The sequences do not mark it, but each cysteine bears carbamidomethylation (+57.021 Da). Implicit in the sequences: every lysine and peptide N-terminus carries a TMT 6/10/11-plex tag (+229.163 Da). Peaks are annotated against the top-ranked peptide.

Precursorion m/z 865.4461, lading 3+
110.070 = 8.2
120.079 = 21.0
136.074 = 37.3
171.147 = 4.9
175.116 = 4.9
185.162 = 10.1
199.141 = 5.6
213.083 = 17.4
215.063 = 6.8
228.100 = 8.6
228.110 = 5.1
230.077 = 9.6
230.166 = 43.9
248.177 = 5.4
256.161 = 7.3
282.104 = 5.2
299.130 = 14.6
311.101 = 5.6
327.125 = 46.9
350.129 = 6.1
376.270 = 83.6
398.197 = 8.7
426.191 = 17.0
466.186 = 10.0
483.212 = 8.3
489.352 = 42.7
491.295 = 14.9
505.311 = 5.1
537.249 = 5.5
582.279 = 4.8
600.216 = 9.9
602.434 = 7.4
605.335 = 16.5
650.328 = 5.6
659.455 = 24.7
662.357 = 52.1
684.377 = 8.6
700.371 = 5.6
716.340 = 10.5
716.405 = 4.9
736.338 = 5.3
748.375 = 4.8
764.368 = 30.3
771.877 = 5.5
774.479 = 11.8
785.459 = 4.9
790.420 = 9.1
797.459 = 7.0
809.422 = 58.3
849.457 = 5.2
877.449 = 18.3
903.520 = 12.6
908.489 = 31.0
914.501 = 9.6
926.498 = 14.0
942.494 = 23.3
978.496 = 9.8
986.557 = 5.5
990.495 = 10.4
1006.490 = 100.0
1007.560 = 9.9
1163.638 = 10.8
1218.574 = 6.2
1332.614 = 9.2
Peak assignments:
y1 376.27
y2 491.30
y3 605.34
y4 662.36
y5 809.42
y6 908.49
y7 1007.56
y9 1163.64
b3 537.25
b4 650.33
b5 764.37
b6 877.45
b7 1006.49
b9 1218.57
b10 1332.61
a6 849.46
a7 978.50
internal VV-28 171.15
internal VV 199.14
internal PD 213.08
internal VGV 256.16
internal PDN 327.13
internal PDNV 426.19
internal PDNVG 483.21
internal PDNVGV 582.28
immonium F 120.08
intact tag 230.17
Sequence: GM(+31.99)SLNLEPDNVGVVVFGNDK
Certainty: probable
Mods: dioxidation on M2
Precursor error: -11.5 ppm
Share of listed intensity explained: 62%
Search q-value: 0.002
Protein match: ATP synthase F(1) complex subunit alpha, mitochondrial (Atp5f1a, Q03265)
Protein's organism: Mus musculus
Measured neutral mass: 2593.316 Da

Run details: This one is from Mus musculus. Sample details: run type: fraction series; material: striatum; mixed conditions: vehicle + L-dopa and sitagliptin + L-dopa; fraction: fraction 05. The proteins were cleaved with trypsin. Instrument used: Orbitrap Exploris 240. Fragmentation used: HCD.